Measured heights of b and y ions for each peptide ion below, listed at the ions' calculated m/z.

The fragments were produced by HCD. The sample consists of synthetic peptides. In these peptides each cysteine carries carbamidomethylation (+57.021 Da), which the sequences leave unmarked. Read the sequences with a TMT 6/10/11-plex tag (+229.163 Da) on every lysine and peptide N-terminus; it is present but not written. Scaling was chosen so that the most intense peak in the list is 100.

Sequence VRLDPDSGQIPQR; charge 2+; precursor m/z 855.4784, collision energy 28
175.119 8 y1+
329.239 1 b1+
400.230 8 y3+
485.340 4 b2+
513.314 1 y4+
598.424 2 b3+
599.325 3 b9++
655.867 2 b10++
698.394 1 y6+
713.451 100 b4+
768.423 2 b12++
785.426 46 y7+
925.530 28 b6+
997.506 62 y9+
1225.617 1 y11+
1310.727 3 b10+
1535.838 1 b12+

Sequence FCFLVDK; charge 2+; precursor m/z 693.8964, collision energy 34
376.276 100 y1+
377.239 37 b1+
491.303 31 y2+
537.269 29 b2+
590.371 37 y3+
684.338 24 b3+
703.455 26 y4+
797.422 37 b4+
850.524 27 y5+
896.490 30 b5+
1010.554 46 y6+
1011.517 75 b6+

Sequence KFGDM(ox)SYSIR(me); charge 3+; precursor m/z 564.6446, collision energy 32
189.135 55 y1+
294.218 13 b1++
302.219 3 y2+
367.752 8 b2++
389.251 3 y3+
396.263 6 b3++
453.776 100 b4++
527.294 6 b5++
552.314 11 y4+
570.810 7 b6++
587.428 1 b1+
639.346 9 y5+
652.341 6 b7++
695.857 15 b8++
786.381 7 y6+

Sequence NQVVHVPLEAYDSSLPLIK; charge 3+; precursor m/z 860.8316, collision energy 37
344.213 2 b1+
350.252 4 y4++
376.276 44 y1+
404.237 52 b5++
453.772 22 b6++
472.272 14 b2+
489.360 27 y2+
502.298 4 b7++
558.840 6 b8++
571.340 30 b3+
602.444 10 y3+
623.361 11 b9++
658.880 14 b10++
670.409 71 b4+
699.497 100 y4+
740.411 3 b11++
789.453 1 y12++
797.925 9 b12++
807.467 62 b5+
812.581 9 y5+
841.441 4 b13++
884.957 1 b14++
899.613 6 y6+
906.536 43 b6+
986.645 9 y7+
1101.672 8 y8+
1264.735 5 y9+
1335.772 3 y10+
1464.815 1 y11+
1674.952 2 y13+

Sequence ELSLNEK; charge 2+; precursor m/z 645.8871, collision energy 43
359.213 100 b1+
376.276 44 y1+
472.297 34 b2+
505.318 16 y2+
559.329 41 b3+
619.361 20 y3+
672.413 12 b4+
732.445 9 y4+
786.456 13 b5+
819.477 14 y5+
915.498 8 b6+
932.561 11 y6+